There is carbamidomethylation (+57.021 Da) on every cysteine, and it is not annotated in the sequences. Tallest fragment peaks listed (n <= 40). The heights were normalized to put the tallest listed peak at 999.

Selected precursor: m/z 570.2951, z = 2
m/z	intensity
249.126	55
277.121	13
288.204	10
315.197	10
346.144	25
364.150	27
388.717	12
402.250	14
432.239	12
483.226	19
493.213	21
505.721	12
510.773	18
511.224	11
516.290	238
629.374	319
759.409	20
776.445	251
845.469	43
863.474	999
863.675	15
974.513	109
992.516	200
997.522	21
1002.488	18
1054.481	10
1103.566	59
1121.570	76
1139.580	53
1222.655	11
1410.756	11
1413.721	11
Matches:
#1 FESFINNLR [firm, 99%]
Modified residues: none; Molecular formula: C52H78N14O15; Precursor error: -1.3 ppm; Explained intensity: 90%; Bonds covered: 7 of 8; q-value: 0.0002; Protein match: Keratin, type II cytoskeletal 1 (KRT1, P04264); Organism: Homo sapiens; Measured neutral mass: 1138.576 Da; Cleavage: one end was not made by the enzyme
Explained peaks: 249.13 a2, 277.12 b2, 288.20 y2, 346.14 b3-H2O, 364.15 b3, 402.25 y3, 432.24 y7++, 483.23 a4, 493.21 b4-H2O, 511.22 b4, 516.29 y4, 629.37 y5, 759.41 y6-NH3, 776.45 y6, 845.47 y7-H2O, 863.47 y7, 974.51 y8-H2O, 992.52 y8, 1139.58 prec

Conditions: The sample derives from Phytophthora nicotianae. Experimental condition: material: zoospore cell body membrane fraction; time: zoospore stage; medium: V8 liquid medium, then 2% water agar for 7 days, zoospores released in water; extract: membrane-enriched (Mem-PER), SDS-PAGE gel band in-gel tryptic digest. enzyme=trypsin. The instrument used was timsTOF Pro.